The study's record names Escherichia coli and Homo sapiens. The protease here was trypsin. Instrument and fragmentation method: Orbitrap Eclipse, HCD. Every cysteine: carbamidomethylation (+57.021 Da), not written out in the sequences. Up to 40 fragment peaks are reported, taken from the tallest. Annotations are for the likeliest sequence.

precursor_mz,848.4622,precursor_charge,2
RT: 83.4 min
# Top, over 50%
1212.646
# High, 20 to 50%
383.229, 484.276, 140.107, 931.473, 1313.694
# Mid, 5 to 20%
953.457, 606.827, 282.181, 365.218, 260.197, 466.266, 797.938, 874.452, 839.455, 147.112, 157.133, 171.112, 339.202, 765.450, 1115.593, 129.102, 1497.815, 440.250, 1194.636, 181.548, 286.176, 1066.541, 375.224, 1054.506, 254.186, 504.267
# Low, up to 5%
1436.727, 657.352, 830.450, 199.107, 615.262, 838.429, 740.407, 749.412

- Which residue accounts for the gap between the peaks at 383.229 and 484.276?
  The spacing of 101.047 matches threonine (T), whose residue mass is 101.048.

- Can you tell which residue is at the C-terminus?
  K (lysine).

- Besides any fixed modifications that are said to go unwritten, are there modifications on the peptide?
  Yes, record propionylation on K3 and propionylation on K6.

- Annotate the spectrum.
  y1 +K: 147.112
y2 +I: 260.197
y3 +D: 375.224
y4 +E: 504.267
y8: 874.452
y9 +G: 931.473
y10 +K(+56.03): 1115.593
y11 +P: 1212.646
y11++: 606.827
y12 +T: 1313.694
y12++: 657.352
y13 +K(+56.03): 1497.815
y13++: 749.412
y14++ +P: 797.938
b2 +TP: 199.107
b3 +K(+56.03): 383.229
b4 +T: 484.276
b6 +PK(+56.03): 765.450
b13: 1436.727
y1-H2O: 129.102
y11-H2O: 1194.636
y13-H2O++: 740.407
b3-H2O: 365.218
b4-H2O: 466.266
a2: 171.112
parent-H2O++: 839.455
PK(+56.03)-CO internal: 254.186
PK(+56.03) internal: 282.181
K(+56.03)T internal: 286.176
PK(+56.03)G internal: 339.202
TPK(+56.03)G internal: 440.250
PSSVED internal: 615.262

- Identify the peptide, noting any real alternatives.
  - TPK(+56.03)TPK(+56.03)GPSSVEDIK 90%